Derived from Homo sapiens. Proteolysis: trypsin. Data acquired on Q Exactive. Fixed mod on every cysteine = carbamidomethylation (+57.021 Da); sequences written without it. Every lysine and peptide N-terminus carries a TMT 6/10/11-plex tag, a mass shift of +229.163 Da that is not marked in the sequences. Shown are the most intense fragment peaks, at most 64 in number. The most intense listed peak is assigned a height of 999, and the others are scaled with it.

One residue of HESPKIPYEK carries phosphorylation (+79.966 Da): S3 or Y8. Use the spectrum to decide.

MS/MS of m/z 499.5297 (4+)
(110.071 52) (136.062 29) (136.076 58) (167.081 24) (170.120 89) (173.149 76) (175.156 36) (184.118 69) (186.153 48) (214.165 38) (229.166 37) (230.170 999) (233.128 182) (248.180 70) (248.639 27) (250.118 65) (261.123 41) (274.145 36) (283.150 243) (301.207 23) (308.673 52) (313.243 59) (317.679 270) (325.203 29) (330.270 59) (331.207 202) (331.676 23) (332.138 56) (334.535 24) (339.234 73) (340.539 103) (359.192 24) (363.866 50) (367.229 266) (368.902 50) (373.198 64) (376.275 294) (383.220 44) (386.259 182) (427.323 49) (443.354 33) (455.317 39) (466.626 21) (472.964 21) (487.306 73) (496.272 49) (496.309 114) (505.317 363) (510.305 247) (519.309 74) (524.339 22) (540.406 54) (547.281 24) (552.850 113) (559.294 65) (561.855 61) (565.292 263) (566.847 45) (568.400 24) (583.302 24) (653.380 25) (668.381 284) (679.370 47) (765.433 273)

There is a fit between b5++ at 559.294, y3 at 668.381 and y4 at 765.433 and S3, and none between b5++ at 559.294, y3 at 668.381 and y4 at 765.433 and Y8. The peptide is HES[+79.9663]PKIPYEK; the site is S3.

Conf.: 99%
Fragment annotation: imm H at 110.071, imm Y at 136.076, b1++ at 184.118, cleaved tag at 230.170, int PY-CO at 233.128, b2++ at 248.639, int PY at 261.123, b3-H3PO4++ at 283.150, b4-H3PO4++ at 331.676, b3++ at 332.138, a1 at 339.234, b1 at 367.229, b5+++ at 373.198, y1 at 376.275, y4++ at 383.220, int PK-CO at 427.323, int PK at 455.317, y2-H2O at 487.306, b2 at 496.272, y2 at 505.317, b5-H3PO4++ at 510.305, b5++ at 559.294, b3-H3PO4 at 565.292, b6-H3PO4++ at 566.847, int PKI at 568.400, y3 at 668.381, y4 at 765.433